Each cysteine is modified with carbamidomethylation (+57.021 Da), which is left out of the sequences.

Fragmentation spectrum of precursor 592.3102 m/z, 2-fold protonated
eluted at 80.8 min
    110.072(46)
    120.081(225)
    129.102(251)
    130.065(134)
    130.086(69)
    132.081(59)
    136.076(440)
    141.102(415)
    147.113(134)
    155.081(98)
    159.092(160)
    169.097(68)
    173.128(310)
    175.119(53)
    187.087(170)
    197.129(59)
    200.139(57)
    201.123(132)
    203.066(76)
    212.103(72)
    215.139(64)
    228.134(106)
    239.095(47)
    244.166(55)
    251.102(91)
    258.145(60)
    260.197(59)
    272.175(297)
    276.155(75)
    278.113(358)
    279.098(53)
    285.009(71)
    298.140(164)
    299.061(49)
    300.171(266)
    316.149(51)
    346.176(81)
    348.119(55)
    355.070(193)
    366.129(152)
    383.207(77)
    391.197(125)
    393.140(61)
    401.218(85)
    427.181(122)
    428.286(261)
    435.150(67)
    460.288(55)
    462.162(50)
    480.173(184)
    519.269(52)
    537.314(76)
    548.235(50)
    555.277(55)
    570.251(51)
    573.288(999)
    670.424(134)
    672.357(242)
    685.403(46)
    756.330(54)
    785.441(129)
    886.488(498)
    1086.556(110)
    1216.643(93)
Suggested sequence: PGGSEAAWPAIK - high
PTMs: none
Monoisotopic mass: 1182.6033 Da
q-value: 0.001
Protein match: 6-phosphogluconate dehydrogenase, decarboxylating (A0A0F7SL06)
Residues: 142-153
Precursor neutral mass: 1182.606 Da
Order not fixed by the main ion series: S4-A6, P9-A10
Annotation: [(428.29, "y4"), (129.10, "y1-H2O"), (159.09, "W immonium"), (147.11, "y1"), (1086.56, "y11"), (155.08, "b2"), (212.10, "b3"), (130.09, "y1-NH3"), (260.20, "y2"), (756.33, "b8"), (570.25, "b7"), (685.40, "y6")]

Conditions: Biological source: Phaffia rhodozyma. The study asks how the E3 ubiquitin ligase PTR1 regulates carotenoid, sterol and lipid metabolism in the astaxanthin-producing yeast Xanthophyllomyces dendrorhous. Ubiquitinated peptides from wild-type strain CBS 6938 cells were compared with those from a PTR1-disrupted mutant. Sample conditions: strain: CBS 6938; genotype: wild type; material: cells; time: 12 h culture; extract: K-ε-GG ubiquitin remnant peptide enrichment. Proteins were cut into peptides with trypsin. The measurements used Q Exactive HF-X as the mass spectrometer and HCD for fragmentation.